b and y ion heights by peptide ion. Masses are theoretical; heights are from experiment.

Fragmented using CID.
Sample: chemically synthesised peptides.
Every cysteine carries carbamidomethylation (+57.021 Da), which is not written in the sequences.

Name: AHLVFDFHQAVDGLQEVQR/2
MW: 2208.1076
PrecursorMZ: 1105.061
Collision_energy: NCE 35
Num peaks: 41
322.187 33 b3
402.246 88 y3
421.256 54 b4
522.278 61 y9^2
531.289 111 y4
548.272 41 b9^2
568.324 229 b5
633.325 42 b11^2
659.347 114 y5
683.351 178 b6
690.838 142 b12^2
719.349 73 b13^2
772.431 193 y6
821.403 86 y14^2
829.453 999 y7
830.420 687 b7
904.442 186 b16^2
944.471 368 y16^2
944.480 368 y8
953.976 73 b17^2
967.478 233 b8
1001.013 186 y17^2
1018.005 51 b18^2
1043.548 244 y9
1069.542 298 y18^2
1095.537 649 b9
1114.585 163 y10
1166.574 147 b10
1242.644 209 y11
1265.643 162 b11
1379.703 244 y12
1380.670 674 b12
1437.691 55 b13
1526.771 332 y13
1550.775 96 b14
1641.798 72 y14
1678.834 34 b15
1788.866 104 y15
1807.876 12 b16
1887.935 23 y16
1906.945 53 b17

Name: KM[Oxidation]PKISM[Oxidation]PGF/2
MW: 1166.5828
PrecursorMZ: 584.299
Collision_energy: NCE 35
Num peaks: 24
166.086 8 y1
223.108 26 y2
276.138 216 b2
320.160 999 y3
351.204 2 b6^2
373.190 60 b3
398.207 5 y7^2
424.722 27 b7^2
446.733 34 y8^2
467.196 71 y4
473.248 24 b8^2
501.285 75 b4
501.759 282 b9^2
520.251 287 y9^2
554.228 69 y5
614.369 102 b5
667.312 53 y6
701.401 40 b6
795.407 23 y7
848.437 649 b7
892.460 961 y8
945.490 3 b8
1002.511 33 b9
1039.495 313 y9

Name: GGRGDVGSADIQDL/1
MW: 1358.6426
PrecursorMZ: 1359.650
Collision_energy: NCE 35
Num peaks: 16
443.200 103 b5
488.271 1 y4
542.268 15 b6
599.290 5 b7
603.298 1 y5
686.322 9 b8
757.359 25 b9
818.389 6 y8
872.386 893 b10
917.457 4 y9
985.470 28 b11
1089.506 5 y11
1113.528 50 b12
1228.555 999 b13
1245.607 35 y12
1302.628 5 y13

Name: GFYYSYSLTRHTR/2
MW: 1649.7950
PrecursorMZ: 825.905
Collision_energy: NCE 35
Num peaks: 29
276.167 147 y2
368.160 636 b3
392.233 242 y6^2
413.226 896 y3
435.749 62 y7^2
517.281 207 y8^2
531.224 125 b4
560.797 232 y9^2
569.327 99 y4
618.256 217 b5
642.328 403 y10^2
670.374 252 y5
688.325 137 b11^2
723.860 481 y11^2
738.849 480 b12^2
781.319 515 b6
783.458 459 y6
797.394 570 y12^2
868.351 56 b7
870.490 146 y7
981.435 59 b8
1033.554 143 y8
1082.483 66 b9
1120.586 237 y9
1238.584 999 b10
1283.649 64 y10
1375.643 278 b11
1446.712 11 y11
1476.691 575 b12

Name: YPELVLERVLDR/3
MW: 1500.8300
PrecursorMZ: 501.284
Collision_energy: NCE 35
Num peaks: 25
175.119 62 y1
202.119 1 y3^2
251.653 1 y4^2
261.123 77 b2
290.146 7 y2
329.703 45 y5^2
390.166 34 b3
394.225 47 y6^2
403.230 16 y3
450.767 112 y7^2
500.301 2 y8^2
550.311 12 b9^2
556.843 212 y9^2
602.318 15 b5
606.853 5 b10^2
621.364 999 y10^2
658.399 5 y5
664.366 84 b11^2
669.891 990 y11^2
715.403 5 b6
787.442 1 y6
844.445 6 b7
900.526 1 y7
1000.546 1 b8
1099.615 1 b9

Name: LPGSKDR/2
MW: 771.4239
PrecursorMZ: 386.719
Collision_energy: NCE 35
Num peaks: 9
175.119 999 y1
211.144 70 b2
242.150 72 b5^2
253.140 53 y4^2
290.146 34 y2
355.198 138 b4
418.241 308 y3
598.320 36 b6
659.347 74 y6

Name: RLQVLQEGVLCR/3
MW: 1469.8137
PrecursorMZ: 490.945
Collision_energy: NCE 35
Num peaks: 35
168.078 1 y2^2
175.119 35 y1
199.629 5 b3^2
224.620 31 y3^2
249.163 21 b4^2
270.192 10 b2
274.155 52 y4^2
302.665 48 y5^2
305.705 320 b5^2
335.150 348 y2
367.187 160 y6^2
369.735 355 b6^2
398.251 98 b3
431.216 239 y7^2
434.256 599 b7^2
448.234 999 y3
462.767 347 b8^2
497.319 331 b4
512.301 791 b9^2
537.292 36 y9^2
547.302 237 y4
568.843 417 b10^2
601.322 4 y10^2
604.324 650 y5
610.404 394 b5
648.858 115 b11^2
657.864 1 y11^2
733.366 401 y6
738.462 186 b6
861.425 121 y7
867.505 44 b7
924.526 92 b8
974.509 4 y8
1023.595 33 b9
1136.679 1 b10

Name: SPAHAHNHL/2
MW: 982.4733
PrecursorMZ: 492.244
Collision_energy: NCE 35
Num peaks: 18
185.092 34 b2
232.616 12 b5^2
256.129 111 b3
269.161 171 y2
364.683 679 y6^2
383.204 343 y3
393.188 205 b4
400.202 661 y7^2
426.697 999 b8^2
448.728 159 y8^2
464.225 402 b5
520.263 307 y4
591.300 278 y5
601.284 66 b6
715.327 181 b7
728.359 241 y6
799.396 116 y7
852.386 46 b8

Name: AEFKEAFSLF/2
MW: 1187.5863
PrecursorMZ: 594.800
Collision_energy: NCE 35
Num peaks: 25
166.086 1 y1
201.087 212 b2
279.170 158 y2
303.150 14 b5^2
338.669 2 b6^2
348.155 92 b3
366.202 206 y3
412.203 11 b7^2
421.226 9 y7^2
455.719 74 b8^2
476.250 125 b4
494.761 164 y8^2
512.261 531 b9^2
513.271 425 y4
559.282 13 y9^2
584.308 27 y5
605.293 58 b5
676.330 610 b6
713.350 73 y6
823.398 708 b7
841.445 171 y7
910.430 559 b8
988.514 488 y8
1023.515 999 b9
1117.556 1 y9

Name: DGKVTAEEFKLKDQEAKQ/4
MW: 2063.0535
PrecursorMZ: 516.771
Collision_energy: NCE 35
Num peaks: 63
147.076 16 y1
151.079 2 b3^2
173.056 28 b2
238.129 9 y4^2
251.137 1 b5^2
275.171 19 y2
282.815 113 y7^3
286.656 4 b6^2
301.151 40 b3
302.158 25 y5^2
346.208 52 y3
351.177 17 b7^2
359.672 10 y6^2
363.208 23 y9^3
369.189 3 b10^3
400.219 117 b4
406.884 69 b11^3
412.231 601 y10^3
415.698 12 b8^2
423.719 33 y7^2
449.582 330 b12^3
455.245 174 y11^3
475.251 65 y4
480.261 140 y8^2
498.260 22 y12^3
501.267 85 b5
521.939 44 y13^3
530.611 16 b14^3
544.309 182 y9^2
553.280 19 b10^2
555.621 581 y14^3
572.304 82 b6
573.625 42 b15^3
588.644 999 y15^3
597.304 68 b16^3
603.310 115 y5
609.822 40 b11^2
617.843 218 y10^2
631.342 62 y16^3
640.002 405 b17^3
650.349 41 y17^3
673.869 107 b12^2
682.364 127 y11^2
701.346 104 b7
718.337 50 y6
731.383 73 b13^2
746.886 143 y12^2
782.404 194 y13^2
795.412 15 b14^2
830.389 97 b8
832.928 53 y14^2
846.432 17 y7
859.933 32 b15^2
882.462 14 y15^2
895.452 109 b16^2
959.499 17 b17^2
959.516 17 y8
977.457 23 b9
1087.611 2 y9
1105.552 6 b10
1218.636 9 b11
1234.679 1 y10
1346.731 1 b12

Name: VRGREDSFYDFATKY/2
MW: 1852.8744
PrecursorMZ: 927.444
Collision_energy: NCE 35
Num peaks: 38
310.176 19 y2
313.198 2 b3
400.704 5 b7^2
411.224 31 y3
454.213 2 y7^2
469.299 93 b4
474.238 6 b8^2
482.261 17 y4
555.770 19 b9^2
571.264 5 y9^2
598.342 26 b5
613.283 434 b10^2
628.777 4 y10^2
629.329 352 y5
686.818 44 b11^2
693.298 6 y11^2
713.369 273 b6
722.336 68 b12^2
744.356 32 y6
771.349 4 y12^2
772.860 43 b13^2
799.860 8 y13^2
800.401 9 b7
836.908 999 b14^2
877.910 12 y14^2
907.420 18 y7
947.469 10 b8
1054.488 16 y8
1110.533 43 b9
1141.520 315 y9
1225.560 471 b10
1256.547 28 y10
1372.628 9 b11
1385.590 10 y11
1443.665 11 b12
1541.691 2 y12
1544.713 6 b13
1598.712 36 y13